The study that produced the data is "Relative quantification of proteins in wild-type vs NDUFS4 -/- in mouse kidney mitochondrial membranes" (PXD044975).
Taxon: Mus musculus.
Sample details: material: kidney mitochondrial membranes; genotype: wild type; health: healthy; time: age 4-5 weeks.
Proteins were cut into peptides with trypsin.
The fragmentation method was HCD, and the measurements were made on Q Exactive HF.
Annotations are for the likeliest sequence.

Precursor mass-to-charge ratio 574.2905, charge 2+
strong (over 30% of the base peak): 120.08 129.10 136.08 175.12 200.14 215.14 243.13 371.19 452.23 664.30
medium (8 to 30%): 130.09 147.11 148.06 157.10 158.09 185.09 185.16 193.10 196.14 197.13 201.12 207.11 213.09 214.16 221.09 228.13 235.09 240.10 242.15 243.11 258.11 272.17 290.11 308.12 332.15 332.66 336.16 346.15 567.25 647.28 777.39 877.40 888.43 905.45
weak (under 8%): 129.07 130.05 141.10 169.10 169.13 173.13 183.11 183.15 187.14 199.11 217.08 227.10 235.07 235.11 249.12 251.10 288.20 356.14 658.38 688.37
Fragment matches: 175.12 is y1, 452.23 is y3, 567.25 is y4, 664.30 is y5, 332.66 is y5++, 777.39 is y6, 905.45 is y7, 243.13 is b2, 371.19 is b3, 158.09 is y1-NH3, 647.28 is y5-NH3, 888.43 is y7-NH3, 215.14 is a2, 185.09 is internal PD-CO, 213.09 is internal PD, 214.16 is internal QL-CO, 240.10 is internal EQ-H2O, 242.15 is internal QL, 258.11 is internal EQ, 136.08 is immonium Y
Ranking:
#1 IEQLPDYNR (prob. 99%)
Modified residues: none
Chemical formula: C50H78N14O17
Calculated monoisotopic mass: 1146.5669 Da
Cleavages seen: 6 of 8
From protein: Cytochrome b-c1 complex subunit 1, mitochondrial (Uqcrc1, Q9CZ13)
Residues: 462-470
Observed mass: 1146.566 Da
Specificity: one end was not made by the enzyme
Stretches of unproven order: I1-E2, Y7-N8